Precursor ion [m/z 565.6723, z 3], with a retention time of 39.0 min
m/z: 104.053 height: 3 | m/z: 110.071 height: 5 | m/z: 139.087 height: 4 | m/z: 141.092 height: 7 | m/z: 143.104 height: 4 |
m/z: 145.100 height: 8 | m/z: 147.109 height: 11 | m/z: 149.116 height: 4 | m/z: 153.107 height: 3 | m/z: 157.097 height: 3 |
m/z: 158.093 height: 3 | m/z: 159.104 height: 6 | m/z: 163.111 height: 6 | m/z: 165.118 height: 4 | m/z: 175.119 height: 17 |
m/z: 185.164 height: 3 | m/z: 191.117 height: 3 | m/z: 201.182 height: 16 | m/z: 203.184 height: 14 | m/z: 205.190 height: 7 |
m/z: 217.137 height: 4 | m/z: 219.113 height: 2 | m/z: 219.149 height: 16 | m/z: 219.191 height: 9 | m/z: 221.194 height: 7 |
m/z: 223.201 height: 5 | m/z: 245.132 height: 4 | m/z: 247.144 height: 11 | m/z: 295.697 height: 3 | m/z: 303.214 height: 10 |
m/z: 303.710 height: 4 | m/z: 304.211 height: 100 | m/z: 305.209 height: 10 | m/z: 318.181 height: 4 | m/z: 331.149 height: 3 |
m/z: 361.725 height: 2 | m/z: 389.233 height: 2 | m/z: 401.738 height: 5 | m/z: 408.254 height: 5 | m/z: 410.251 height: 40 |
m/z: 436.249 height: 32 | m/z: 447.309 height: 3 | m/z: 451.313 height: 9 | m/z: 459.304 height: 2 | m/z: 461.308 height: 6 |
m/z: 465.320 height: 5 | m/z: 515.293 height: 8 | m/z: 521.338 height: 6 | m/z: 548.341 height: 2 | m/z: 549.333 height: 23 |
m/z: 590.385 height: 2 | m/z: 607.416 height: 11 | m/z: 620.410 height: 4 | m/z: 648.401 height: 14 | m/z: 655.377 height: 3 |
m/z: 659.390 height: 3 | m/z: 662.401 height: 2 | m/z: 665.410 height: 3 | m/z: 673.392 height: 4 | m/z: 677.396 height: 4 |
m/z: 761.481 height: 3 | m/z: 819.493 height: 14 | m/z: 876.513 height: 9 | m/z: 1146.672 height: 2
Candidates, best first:
1) [+304.2054]-MLVIDPDK[+304.2054]R, probability 99%
Elemental formula: C61[13C]14H131N19[15N]2O20S; Calculated monoisotopic mass: 1694.0010 Da; Precursor mass error: -3.5 ppm; Residues whose order the peaks leave open: none
Fragment annotation: 104.053 imm(M), 158.093 y1-NH3, 175.119 y1, 295.697 y2-NH3++, 304.211 y2++, 305.209 cleaved tag, 361.725 y3++, 401.738 y4-NH3++, 408.254 a1, 410.251 y4++, 436.249 b1, 521.338 a2, 549.333 b2, 590.385 y2-NH3, 607.416 y2, 620.410 a3, 648.401 b3, 761.481 b4, 819.493 y4, 876.513 b5, 1146.672 y7

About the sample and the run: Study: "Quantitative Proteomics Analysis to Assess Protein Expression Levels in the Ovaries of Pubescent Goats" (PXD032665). Sample from Capra hircus. The sample: strain: Anhui white goat; material: ovary; itraq mix: prepubertal and pubertal ovaries. Digest: trypsin. Spectrometer: Q Exactive HF.